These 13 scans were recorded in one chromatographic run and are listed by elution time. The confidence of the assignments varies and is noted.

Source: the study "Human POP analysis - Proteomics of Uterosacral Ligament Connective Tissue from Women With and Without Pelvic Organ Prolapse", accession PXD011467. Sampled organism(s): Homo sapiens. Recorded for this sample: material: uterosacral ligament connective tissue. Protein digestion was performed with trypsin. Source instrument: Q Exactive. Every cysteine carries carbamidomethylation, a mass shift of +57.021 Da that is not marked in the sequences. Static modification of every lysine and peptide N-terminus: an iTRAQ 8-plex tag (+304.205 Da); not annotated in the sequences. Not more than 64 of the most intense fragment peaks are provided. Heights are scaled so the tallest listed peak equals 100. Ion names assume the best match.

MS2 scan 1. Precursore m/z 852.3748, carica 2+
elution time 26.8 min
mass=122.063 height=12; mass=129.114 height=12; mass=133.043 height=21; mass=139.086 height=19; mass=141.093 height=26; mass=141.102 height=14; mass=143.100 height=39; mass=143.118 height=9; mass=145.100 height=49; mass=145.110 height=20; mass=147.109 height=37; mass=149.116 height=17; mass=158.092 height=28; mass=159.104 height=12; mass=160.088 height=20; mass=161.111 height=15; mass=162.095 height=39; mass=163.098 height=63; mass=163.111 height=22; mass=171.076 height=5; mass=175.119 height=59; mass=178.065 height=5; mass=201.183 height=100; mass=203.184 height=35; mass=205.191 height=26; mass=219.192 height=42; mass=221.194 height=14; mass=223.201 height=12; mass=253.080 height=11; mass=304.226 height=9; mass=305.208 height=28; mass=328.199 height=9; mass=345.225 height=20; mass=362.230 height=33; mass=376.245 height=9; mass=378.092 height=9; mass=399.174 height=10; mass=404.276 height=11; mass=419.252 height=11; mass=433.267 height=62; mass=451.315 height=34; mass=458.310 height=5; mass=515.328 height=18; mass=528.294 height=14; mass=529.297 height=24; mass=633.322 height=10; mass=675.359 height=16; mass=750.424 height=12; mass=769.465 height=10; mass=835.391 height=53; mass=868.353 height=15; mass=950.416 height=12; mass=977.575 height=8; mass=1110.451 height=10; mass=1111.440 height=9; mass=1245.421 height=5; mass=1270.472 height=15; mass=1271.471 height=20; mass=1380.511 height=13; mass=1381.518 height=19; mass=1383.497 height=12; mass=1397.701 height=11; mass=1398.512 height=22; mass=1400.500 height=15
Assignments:
- b1, 433.267
- y1, 175.119
- y7, 835.391
- y1-NH3, 158.092
- b9-NH3, 1398.512
- imm(C(cam)), 133.043
- y3, 345.225
- y10 iso1, 1271.471
- y5, 515.328
- y6, 675.359
- y10, 1270.472
- b4, 868.353
- y8, 950.416
- imm(R), 129.114
- y9, 1110.451
- y3-NH3, 328.199
- int(CCG), 378.092
- b7, 1245.421
- y4, 458.310
Sequence: QCCDCCGLGLR isolated at M+1
Estimated probability: 99%
Calculated mass: 1701.7362 Da

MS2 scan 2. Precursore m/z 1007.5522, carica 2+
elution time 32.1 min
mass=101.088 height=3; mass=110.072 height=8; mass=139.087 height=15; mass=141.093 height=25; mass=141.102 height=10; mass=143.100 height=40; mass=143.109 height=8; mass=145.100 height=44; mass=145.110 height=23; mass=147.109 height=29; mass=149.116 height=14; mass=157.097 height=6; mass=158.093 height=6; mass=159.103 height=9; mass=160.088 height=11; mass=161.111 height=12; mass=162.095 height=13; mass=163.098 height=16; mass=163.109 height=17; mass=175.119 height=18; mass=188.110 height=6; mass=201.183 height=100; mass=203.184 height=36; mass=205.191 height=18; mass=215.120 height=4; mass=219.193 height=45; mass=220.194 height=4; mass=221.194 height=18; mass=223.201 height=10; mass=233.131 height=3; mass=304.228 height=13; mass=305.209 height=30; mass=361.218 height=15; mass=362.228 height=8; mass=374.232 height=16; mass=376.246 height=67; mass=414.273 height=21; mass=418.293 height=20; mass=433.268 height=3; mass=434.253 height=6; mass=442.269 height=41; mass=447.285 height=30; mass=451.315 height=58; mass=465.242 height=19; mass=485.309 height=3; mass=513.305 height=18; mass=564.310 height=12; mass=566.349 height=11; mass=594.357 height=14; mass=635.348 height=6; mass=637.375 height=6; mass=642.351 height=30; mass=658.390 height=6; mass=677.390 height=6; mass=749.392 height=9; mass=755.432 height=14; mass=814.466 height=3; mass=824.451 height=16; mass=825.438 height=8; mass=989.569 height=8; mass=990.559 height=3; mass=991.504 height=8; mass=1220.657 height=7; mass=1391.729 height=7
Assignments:
- y1, 451.315
- b1, 465.242
- b2, 564.310
- b4, 749.392
- b3, 635.348
Sequence: CVANNQVETLEK isolated at M+1
Estimated probability: 50%

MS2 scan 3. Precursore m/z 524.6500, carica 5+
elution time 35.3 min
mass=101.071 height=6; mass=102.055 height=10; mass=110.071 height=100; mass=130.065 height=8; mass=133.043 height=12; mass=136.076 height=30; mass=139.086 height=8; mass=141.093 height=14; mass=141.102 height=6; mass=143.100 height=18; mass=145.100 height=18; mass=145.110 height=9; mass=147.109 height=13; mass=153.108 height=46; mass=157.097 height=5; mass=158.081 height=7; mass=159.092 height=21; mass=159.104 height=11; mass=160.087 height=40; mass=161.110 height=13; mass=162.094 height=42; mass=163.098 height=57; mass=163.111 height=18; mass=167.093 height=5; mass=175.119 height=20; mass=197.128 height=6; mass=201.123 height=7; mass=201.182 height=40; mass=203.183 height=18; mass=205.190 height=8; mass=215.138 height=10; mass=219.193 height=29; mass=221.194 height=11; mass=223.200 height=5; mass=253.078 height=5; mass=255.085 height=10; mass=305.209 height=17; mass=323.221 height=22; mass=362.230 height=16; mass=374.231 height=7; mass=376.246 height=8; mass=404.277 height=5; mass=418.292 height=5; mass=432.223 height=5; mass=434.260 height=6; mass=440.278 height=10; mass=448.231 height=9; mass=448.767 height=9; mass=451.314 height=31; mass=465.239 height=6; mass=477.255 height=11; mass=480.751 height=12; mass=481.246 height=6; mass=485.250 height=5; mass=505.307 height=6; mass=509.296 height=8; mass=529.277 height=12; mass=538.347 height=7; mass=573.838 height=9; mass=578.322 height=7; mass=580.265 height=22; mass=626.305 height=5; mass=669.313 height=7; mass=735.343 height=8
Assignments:
- imm(H), 110.071
- b2, 580.265
- y1, 175.119
- whole tag, 305.209
- imm(C(cam)), 133.043
- imm(E), 102.055
- y3, 448.231
- y6, 735.343
- y11++, 669.313
- b1, 465.239
Sequence: CDLELETNGRDHHTADLCR isolated at M+3
Estimated probability: 30%

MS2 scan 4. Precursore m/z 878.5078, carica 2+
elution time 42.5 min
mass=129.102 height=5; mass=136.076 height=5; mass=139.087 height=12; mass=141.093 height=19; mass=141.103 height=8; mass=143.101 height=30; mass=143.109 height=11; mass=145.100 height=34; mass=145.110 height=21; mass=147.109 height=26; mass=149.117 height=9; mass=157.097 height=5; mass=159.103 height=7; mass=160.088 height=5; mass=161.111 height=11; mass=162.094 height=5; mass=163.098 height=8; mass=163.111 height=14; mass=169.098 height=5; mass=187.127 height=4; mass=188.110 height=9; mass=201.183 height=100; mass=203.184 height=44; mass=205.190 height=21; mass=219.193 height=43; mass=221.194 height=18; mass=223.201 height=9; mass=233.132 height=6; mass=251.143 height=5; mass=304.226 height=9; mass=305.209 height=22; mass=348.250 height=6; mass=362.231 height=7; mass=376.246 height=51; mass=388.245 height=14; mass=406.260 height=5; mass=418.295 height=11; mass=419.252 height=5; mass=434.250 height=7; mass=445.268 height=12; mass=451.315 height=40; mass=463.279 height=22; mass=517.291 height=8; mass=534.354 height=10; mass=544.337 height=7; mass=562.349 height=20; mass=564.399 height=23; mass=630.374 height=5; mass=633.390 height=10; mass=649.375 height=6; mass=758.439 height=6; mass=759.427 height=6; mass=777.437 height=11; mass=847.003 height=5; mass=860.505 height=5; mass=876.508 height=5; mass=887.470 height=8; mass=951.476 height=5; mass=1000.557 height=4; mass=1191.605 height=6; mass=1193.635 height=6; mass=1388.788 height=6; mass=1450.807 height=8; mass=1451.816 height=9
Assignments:
- b1, 376.246
- y1, 451.315
- y2, 564.399
- whole tag, 305.209
- b2, 463.279
- b3, 562.349
- b2-H2O, 445.268
- b5, 777.437
- a3, 534.354
- b3-H2O, 544.337
- b4, 649.375
- b5-H2O, 759.427
- a1, 348.250
- b9, 1191.605
- b6, 876.508
Sequence: ASVSQVEADLK isolated at M+1
Estimated probability: 99%
Calculated mass: 1754.0035 Da

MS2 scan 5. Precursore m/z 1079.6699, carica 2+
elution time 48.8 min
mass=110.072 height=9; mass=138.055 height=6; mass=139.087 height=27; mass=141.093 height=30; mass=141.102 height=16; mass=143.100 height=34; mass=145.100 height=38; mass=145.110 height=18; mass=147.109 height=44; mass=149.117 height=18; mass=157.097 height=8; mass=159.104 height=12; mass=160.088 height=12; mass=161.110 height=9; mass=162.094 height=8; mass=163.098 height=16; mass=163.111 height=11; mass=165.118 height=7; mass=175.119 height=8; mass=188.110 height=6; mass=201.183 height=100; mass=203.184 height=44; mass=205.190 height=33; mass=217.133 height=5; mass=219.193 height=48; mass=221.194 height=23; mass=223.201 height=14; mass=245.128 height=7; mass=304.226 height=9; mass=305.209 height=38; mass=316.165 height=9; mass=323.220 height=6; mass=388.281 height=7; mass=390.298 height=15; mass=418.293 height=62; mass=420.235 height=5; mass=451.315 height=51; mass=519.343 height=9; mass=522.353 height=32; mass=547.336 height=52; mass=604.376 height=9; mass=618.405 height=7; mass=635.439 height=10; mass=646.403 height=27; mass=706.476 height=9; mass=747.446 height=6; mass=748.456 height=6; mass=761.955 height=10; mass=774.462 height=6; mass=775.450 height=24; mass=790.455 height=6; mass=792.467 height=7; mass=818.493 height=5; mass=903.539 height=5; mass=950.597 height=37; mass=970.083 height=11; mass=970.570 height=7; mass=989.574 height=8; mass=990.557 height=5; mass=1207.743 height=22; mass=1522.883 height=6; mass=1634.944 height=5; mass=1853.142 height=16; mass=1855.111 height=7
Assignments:
- b1, 418.293
- b2, 547.336
- y1, 451.315
- whole tag, 305.209
- y6, 950.597
- y2, 522.353
- b3, 646.403
- b4, 775.450
- b5, 1207.743
- a1, 390.298
- y3, 635.439
- b8++, 761.955
- y4, 706.476
- int(PFA), 316.165
- a2, 519.343
- b5++, 604.376
- a3, 618.405
- a4 iso1, 748.456
- b8, 1522.883
- int(EVEK), 790.455
- a4, 747.446
- b9++, 818.493
Sequence: IEVEKPFAIAK isolated at M+1
Estimated probability: 99%
Calculated mass: 2156.3337 Da

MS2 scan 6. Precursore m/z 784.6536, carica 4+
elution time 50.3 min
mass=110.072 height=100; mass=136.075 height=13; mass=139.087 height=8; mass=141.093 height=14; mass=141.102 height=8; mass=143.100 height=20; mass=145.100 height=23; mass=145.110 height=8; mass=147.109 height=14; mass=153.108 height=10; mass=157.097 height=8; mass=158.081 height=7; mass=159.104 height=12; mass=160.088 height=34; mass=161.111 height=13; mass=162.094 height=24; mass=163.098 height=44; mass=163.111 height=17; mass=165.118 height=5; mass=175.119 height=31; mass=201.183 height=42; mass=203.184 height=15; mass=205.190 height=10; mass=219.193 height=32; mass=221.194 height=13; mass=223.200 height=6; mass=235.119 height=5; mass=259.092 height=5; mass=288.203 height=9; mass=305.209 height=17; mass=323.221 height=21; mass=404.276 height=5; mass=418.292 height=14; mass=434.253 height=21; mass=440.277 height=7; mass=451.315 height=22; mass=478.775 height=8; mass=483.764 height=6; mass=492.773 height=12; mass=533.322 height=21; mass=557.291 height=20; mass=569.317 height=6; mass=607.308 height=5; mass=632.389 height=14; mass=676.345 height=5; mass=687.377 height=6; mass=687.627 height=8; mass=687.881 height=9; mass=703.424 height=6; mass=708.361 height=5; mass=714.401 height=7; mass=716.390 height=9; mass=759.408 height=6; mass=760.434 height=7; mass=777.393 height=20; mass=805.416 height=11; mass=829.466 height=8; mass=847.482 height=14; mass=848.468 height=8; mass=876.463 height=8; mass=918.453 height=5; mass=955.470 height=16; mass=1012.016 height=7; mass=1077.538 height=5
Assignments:
- imm(H), 110.072
- y1, 175.119
- b1, 434.253
- b2, 533.322
- b8++, 557.291
- whole tag, 305.209
- b6, 847.482
- b3, 632.389
- imm(Y), 136.075
- b7++, 492.773
- y6, 848.468
- b6-H2O, 829.466
- b7-H2O++, 483.764
- b4, 703.424
Sequence: EVVAGSHELGQDYEHVTMLQERFR isolated at M+1
Estimated probability: 85%
Calculated mass: 3133.5558 Da

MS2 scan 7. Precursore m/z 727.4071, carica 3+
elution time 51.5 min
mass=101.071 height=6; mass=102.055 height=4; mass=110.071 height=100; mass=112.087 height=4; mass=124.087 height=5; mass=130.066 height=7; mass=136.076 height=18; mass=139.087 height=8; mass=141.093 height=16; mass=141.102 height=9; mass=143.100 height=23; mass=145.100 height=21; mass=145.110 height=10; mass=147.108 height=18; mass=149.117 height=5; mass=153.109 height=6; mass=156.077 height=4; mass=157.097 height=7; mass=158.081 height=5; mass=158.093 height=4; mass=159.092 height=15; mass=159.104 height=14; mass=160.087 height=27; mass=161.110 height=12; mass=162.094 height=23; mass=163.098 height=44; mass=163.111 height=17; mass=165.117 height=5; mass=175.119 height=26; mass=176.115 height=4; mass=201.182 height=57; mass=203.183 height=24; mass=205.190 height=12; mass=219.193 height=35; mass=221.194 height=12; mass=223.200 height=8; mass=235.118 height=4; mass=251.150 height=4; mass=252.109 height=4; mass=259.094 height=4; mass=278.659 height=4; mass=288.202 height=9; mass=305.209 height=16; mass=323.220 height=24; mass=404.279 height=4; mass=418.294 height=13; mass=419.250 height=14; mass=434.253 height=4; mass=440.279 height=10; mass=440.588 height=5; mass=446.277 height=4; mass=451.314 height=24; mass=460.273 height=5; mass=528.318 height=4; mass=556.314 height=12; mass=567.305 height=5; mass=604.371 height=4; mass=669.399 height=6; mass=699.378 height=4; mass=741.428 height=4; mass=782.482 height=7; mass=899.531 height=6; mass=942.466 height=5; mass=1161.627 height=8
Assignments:
- imm(H), 110.071
- y1, 175.119
- imm(Y), 136.076
- b1, 419.250
- b2, 556.314
- y6, 1161.627
- b4, 782.482
- b3, 669.399
- y4, 899.531
- b5++, 460.273
- y1-NH3, 158.093
- y8++, 699.378
- a2, 528.318
- b2++, 278.659
- imm(R-NH3), 112.087
- imm(E), 102.055
Sequence: NHLLHVFDEYKR isolated at M+1
Estimated probability: 70%

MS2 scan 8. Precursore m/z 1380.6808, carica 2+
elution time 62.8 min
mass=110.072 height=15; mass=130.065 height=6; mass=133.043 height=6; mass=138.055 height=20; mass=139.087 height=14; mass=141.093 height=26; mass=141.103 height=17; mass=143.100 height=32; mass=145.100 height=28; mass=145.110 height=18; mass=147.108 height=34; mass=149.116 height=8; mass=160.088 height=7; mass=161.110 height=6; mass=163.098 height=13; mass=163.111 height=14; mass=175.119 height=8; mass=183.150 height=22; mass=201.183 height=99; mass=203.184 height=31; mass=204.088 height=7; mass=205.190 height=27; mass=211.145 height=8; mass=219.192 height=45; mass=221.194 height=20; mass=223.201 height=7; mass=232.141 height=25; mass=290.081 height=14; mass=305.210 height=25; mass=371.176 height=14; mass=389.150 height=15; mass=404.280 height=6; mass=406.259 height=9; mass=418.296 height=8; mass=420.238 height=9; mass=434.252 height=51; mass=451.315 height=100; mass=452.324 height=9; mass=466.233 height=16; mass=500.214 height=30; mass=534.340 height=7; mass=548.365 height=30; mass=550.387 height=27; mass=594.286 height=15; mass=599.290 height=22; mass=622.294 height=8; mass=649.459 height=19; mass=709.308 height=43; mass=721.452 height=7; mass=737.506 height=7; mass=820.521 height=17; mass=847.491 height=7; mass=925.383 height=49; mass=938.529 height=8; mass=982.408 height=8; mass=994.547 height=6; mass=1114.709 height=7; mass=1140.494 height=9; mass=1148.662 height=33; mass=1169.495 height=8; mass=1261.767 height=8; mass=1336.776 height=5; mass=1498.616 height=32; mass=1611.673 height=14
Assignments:
- y1, 451.315
- b1, 434.252
- b5, 925.383
- b3, 709.308
- y7, 1148.662
- b10, 1498.616
- int(PICE), 500.214
- y2, 550.387
- int(PICEV), 599.290
- y3, 649.459
- int(CEV), 389.150
- b2, 594.286
- int(PIC), 371.176
- b11, 1611.673
- a1, 406.259
- b6, 982.408
- y8, 1261.767
- y5, 938.529
- imm(C(cam)), 133.043
Sequence: ECDTDGWTNDIPICEVVK isolated at M+1
Estimated probability: 99%
Calculated mass: 2758.3403 Da

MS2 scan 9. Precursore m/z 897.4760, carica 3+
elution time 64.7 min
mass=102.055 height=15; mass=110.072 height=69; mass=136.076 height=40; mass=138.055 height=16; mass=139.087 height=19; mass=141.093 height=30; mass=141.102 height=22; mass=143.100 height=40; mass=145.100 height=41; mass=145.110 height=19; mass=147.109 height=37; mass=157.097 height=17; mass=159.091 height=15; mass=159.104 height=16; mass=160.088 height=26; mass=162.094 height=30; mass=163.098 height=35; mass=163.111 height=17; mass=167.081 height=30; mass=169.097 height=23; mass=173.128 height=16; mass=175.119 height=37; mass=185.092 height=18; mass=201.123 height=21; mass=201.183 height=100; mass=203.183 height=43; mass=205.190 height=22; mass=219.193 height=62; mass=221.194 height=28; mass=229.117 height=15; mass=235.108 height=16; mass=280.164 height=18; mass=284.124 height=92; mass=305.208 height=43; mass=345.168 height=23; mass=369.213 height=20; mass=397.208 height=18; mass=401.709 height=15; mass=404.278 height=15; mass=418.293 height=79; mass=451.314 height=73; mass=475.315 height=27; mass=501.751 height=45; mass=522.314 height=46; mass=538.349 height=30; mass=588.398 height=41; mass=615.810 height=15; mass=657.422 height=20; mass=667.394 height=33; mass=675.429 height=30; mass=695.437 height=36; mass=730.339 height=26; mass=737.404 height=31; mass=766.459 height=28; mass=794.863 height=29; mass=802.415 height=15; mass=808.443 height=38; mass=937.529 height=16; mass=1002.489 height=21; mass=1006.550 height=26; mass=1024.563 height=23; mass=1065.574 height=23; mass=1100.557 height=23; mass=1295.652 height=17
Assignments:
- b1, 418.293
- imm(H), 110.072
- y4, 522.314
- b3, 588.398
- y7, 808.443
- y1, 175.119
- y6, 737.404
- b4, 675.429
- b2, 475.315
- b7-H2O, 1006.550
- y10, 1065.574
- b7, 1024.563
- y6++, 369.213
- b4-H2O, 657.422
- b6, 937.529
Sequence: LGLSFN(+0.98)SISAVDNGSLANTPHLR isolated at M+2
Estimated probability: 90%
Calculated mass: 2687.4185 Da

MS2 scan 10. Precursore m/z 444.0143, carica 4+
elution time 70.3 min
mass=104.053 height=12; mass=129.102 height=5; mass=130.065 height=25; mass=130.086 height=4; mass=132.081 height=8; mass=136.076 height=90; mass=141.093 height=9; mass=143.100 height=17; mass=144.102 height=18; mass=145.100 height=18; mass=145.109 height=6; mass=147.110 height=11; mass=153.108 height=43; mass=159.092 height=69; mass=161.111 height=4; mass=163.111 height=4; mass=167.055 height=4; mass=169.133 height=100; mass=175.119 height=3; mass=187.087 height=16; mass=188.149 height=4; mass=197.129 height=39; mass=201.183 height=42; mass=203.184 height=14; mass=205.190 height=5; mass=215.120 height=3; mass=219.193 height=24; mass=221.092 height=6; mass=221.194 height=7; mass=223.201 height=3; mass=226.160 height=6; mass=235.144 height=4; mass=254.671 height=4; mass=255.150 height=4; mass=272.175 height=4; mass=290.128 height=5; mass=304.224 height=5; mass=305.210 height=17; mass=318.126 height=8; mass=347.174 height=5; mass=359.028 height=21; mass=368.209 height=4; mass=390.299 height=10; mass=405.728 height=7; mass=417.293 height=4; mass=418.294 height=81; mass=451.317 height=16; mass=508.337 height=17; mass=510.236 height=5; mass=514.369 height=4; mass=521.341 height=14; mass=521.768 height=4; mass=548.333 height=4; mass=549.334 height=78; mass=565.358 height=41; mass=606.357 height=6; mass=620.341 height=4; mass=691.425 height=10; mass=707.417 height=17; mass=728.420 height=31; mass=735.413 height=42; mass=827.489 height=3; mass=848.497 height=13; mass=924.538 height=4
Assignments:
- int(PV-CO), 169.133
- imm(Y), 136.076
- b1, 418.294
- b2, 549.334
- imm(W), 159.092
- b3, 735.413
- y3, 565.358
- int(PV), 197.129
- y4, 728.420
- whole tag, 305.210
- a3, 707.417
- y2, 508.337
- y1, 451.317
- a2, 521.341
- b4, 848.497
- imm(M), 104.053
- a1, 390.299
- int(MW), 318.126
- int(YG), 221.092
- y1++, 226.160
- int(MW-CO), 290.128
- y3-NH3, 548.333
- y2++, 254.671
- y6, 924.538
- y5, 827.489
Sequence: LMWIPVYGGK isolated at M+1
Estimated probability: 99%
Calculated mass: 1771.0316 Da

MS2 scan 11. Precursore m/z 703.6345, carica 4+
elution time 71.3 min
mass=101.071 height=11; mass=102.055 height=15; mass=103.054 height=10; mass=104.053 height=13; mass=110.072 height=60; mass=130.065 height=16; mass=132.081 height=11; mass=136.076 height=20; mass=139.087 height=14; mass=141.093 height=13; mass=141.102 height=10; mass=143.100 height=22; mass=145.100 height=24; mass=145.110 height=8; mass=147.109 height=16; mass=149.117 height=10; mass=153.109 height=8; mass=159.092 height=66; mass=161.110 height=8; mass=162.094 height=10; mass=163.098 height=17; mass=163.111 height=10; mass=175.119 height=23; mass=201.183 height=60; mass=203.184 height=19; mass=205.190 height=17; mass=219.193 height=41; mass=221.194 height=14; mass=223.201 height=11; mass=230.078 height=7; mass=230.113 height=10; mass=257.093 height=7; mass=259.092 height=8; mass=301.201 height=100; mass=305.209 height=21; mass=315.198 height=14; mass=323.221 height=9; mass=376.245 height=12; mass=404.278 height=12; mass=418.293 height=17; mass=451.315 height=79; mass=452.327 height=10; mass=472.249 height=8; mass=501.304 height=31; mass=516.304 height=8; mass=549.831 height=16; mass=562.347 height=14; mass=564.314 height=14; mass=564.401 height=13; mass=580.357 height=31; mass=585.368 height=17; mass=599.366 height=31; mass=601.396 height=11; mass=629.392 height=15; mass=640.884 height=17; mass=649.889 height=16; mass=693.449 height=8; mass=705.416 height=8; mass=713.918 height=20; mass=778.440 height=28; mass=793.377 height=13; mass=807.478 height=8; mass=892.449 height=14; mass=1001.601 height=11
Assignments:
- y1, 451.315
- imm(W), 159.092
- y2, 580.357
- b6++, 501.304
- b8++, 599.366
- b11++, 778.440
- whole tag, 305.209
- b10++, 713.918
- b9-H2O++, 640.884
- b1, 418.293
- b9++, 649.889
- b7++, 549.831
- imm(E), 102.055
- y2-H2O, 562.347
- b6, 1001.601
- imm(Q), 101.071
- y4, 807.478
- y3, 693.449
Sequence: LREQLGPVTQEFWDNLEK isolated at M+1
Estimated probability: 95%
Calculated mass: 2809.5224 Da

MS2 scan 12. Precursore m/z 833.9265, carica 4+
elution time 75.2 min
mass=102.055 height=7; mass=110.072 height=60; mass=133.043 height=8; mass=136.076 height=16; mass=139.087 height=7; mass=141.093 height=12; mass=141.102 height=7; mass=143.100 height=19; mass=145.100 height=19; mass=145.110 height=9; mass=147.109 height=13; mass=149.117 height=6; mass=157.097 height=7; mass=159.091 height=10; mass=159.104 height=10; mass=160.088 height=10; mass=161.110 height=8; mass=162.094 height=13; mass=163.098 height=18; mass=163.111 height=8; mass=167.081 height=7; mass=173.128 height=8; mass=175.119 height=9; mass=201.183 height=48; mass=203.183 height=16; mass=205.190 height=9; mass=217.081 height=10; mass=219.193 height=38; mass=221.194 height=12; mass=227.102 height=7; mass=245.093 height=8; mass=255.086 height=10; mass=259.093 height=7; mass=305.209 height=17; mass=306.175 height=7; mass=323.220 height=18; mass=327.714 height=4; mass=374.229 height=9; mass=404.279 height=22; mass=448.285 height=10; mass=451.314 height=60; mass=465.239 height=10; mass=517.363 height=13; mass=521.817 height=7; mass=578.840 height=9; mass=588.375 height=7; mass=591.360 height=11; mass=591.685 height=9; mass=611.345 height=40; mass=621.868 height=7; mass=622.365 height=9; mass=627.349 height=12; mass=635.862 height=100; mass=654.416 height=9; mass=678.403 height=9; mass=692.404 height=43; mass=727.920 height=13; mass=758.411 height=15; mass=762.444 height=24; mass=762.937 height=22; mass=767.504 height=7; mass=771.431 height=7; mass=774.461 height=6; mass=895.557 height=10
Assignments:
- b8++, 635.862
- imm(H), 110.072
- b9++, 692.404
- b1, 404.279
- whole tag, 305.209
- b2, 517.363
- b10++, 727.920
- b8-NH3++, 627.349
- b5++, 448.285
- b5, 895.557
- b3, 654.416
- b7++, 578.840
- imm(C(cam)), 133.043
- b4, 767.504
- b6++, 521.817
- b11++, 771.431
- b3++, 327.714
Sequence: VIHLQFNNIASITDDTFCKANDTS
Estimated probability: 90%
Calculated mass: 3331.6968 Da

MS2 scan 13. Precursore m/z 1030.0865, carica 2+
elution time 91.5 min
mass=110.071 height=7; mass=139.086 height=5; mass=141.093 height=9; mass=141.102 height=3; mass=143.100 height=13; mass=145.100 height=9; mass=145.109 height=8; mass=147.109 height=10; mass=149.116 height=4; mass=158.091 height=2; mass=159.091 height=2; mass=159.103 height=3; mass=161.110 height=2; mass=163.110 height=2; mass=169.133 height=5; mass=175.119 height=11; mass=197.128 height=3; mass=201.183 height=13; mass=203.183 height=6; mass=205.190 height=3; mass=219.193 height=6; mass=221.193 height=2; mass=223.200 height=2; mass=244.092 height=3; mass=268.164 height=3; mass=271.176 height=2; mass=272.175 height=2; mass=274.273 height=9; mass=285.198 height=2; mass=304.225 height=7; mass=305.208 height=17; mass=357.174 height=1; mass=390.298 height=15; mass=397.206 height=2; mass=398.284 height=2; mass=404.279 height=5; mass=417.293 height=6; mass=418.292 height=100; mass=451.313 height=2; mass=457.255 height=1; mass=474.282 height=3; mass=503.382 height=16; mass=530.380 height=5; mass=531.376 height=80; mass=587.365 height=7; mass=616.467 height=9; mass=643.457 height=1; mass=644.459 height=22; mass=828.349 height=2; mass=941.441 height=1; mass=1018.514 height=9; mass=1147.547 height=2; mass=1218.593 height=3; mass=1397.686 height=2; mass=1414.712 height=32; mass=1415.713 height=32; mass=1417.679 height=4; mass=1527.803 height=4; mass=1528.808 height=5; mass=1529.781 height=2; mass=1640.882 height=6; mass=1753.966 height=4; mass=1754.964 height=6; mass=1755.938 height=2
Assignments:
- b1, 418.292
- b2, 531.376
- y12 iso1, 1415.713
- y12, 1414.712
- b3, 644.459
- a2, 503.382
- a1, 390.298
- y1, 175.119
- a3, 616.467
- y8, 1018.514
- y4, 587.365
- y14, 1640.882
- y13 iso1, 1528.808
- int(PV-CO), 169.133
- y13, 1527.803
- y10, 1218.593
- y3, 474.282
- int(PV), 197.128
- int(NE), 244.092
- int(PVA), 268.164
- int(PVAE), 397.206
- y2-NH3, 271.176
- y12-NH3, 1397.686
- y9, 1147.547
- imm(W), 159.091
- y1-NH3, 158.091
- int(NEI), 357.174
- y3-NH3, 457.255
Sequence: LLIPVAEGMNEIWLR isolated at M+1
Estimated probability: 99%
Calculated mass: 2057.1650 Da